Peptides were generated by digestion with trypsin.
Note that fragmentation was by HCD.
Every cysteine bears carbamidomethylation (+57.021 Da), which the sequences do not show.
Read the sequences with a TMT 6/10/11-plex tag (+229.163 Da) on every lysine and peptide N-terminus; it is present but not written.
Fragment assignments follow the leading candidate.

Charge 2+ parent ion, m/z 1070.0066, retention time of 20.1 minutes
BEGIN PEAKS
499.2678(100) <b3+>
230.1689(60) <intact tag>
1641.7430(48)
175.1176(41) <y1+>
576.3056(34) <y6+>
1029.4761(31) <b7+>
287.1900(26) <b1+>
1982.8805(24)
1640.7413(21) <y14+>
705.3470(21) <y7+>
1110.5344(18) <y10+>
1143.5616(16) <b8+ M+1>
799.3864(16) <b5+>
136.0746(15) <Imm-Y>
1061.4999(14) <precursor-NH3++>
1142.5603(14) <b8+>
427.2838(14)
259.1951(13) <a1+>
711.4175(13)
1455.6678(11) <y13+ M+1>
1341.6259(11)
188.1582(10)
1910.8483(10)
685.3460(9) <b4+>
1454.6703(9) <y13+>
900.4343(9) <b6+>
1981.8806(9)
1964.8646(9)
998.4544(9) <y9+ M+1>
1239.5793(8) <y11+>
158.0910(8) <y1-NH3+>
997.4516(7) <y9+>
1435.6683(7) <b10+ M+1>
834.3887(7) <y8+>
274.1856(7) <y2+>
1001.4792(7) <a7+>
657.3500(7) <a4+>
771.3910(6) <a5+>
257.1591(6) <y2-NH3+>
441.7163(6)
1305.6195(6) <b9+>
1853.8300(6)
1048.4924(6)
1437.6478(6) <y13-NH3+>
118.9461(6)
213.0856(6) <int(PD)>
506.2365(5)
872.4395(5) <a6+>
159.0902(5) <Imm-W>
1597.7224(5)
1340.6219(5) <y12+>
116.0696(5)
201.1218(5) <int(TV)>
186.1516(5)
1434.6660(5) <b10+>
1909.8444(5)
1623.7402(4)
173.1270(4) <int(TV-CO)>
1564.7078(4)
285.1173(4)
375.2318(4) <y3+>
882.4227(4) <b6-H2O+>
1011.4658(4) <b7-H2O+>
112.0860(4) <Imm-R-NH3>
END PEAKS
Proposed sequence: GPDWNTELYEEGGSTVR
Est. probability: 0.99
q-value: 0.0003